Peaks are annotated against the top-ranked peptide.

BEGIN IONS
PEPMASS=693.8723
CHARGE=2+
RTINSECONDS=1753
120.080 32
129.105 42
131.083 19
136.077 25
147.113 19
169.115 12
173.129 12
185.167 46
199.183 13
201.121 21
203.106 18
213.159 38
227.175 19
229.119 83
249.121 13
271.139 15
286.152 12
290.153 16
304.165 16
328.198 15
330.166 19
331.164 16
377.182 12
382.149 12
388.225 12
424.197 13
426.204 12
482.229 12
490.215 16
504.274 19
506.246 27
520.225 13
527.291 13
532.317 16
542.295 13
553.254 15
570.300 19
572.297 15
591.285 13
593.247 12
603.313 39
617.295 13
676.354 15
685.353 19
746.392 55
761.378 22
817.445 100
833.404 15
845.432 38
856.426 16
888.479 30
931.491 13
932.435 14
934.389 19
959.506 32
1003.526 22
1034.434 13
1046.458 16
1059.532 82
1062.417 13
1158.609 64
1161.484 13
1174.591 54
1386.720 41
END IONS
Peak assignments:
m/z 304.165: y2 +ER
m/z 504.274: y4 +SL
m/z 746.392: y6 +IE
m/z 817.445: y7 +A
m/z 888.479: y8 +A
m/z 1059.532: y10 +GN
m/z 1158.609: y11 +V
m/z 229.119: b2 +VE
m/z 286.152: y2-H2O
m/z 482.229: b5-NH3
m/z 553.254: b6-NH3
m/z 201.121: a2
m/z 685.353: precursor-NH3(2+)
m/z 1386.720: precursor
m/z 271.139: VGN internal
m/z 330.166: IES internal
Peptide matches:
#1 VEVGNAAIESLER: high, 90%
Chemical formula: C58H99N17O22; Precursor mass error: +10.8 ppm; Explained intensity: 39%; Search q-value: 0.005; Species: Cucumis melo

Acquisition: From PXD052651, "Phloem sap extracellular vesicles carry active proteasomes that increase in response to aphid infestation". Sample from Cucumis melo var. momordica. The study characterises the proteome of extracellular vesicles isolated from melon phloem sap and asks how it changes in response to aphid infestation. Vesicle samples from aphid-infested and non-infested plants were analysed; each run holds two pooled samples, with two runs per condition. Recorded for this sample: material: phloem sap extracellular vesicles. The enzyme used for digestion was trypsin. The experiment used TripleTOF 5600 as its mass spectrometer.